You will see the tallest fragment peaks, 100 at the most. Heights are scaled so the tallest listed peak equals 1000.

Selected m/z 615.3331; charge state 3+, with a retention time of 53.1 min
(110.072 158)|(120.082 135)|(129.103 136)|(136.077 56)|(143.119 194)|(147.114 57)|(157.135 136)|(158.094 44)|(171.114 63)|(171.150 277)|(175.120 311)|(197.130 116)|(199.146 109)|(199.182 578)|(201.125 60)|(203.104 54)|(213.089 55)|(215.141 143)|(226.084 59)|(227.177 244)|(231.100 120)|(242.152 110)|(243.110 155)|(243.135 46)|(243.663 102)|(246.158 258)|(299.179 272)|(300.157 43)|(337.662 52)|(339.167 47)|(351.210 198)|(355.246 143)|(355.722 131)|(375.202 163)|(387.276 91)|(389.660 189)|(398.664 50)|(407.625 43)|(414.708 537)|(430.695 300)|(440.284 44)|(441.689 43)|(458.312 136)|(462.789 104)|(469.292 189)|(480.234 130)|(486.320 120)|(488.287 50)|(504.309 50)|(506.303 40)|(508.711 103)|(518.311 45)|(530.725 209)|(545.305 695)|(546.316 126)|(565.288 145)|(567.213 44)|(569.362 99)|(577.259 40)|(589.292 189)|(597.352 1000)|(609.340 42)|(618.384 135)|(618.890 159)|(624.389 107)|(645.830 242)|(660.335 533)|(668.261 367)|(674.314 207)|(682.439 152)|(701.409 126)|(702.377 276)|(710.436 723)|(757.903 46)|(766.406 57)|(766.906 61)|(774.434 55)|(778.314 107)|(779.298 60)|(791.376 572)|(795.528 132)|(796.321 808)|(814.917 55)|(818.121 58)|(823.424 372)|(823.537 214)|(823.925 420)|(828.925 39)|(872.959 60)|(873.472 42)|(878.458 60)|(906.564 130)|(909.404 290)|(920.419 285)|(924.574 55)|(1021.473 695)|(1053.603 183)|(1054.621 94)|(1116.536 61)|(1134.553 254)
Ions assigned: 175.120 [y1 +R]; 246.158 [y2 +A]; 375.202 [y3 +E]; 488.287 [y4 +L]; 545.305 [y5 +G]; 660.335 [y6 +D]; 791.376 [y7 +M]; 920.419 [y8 +E]; 1021.473 [y9 +T]; 1134.553 [y10 +L]; 355.246 [b3 +RVV]; 469.292 [b4 +N]; 597.352 [b5 +Q]; 299.179 [b5²⁺]; 710.436 [b6 +L]; 355.722 [b6²⁺]; 924.574 [b8 +LT]; 462.789 [b8²⁺]; 158.094 [y1-NH3]; 1116.536 [y10-H2O]; 120.082 [b2-NH3²⁺]; 906.564 [b8-H2O]; 682.439 [a6]; 300.157 [internal GLE]
Candidate peptides:
* RVVNQLLTEMDGLEAR, 0.99
Mods: none; Calculated monoisotopic mass: 1842.9622 Da; Precursor neutral mass: 1842.977 Da; Order not fixed by the main ion series: R1-V3

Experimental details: The sample was prepared from Homo sapiens. Dissociation method: HCD.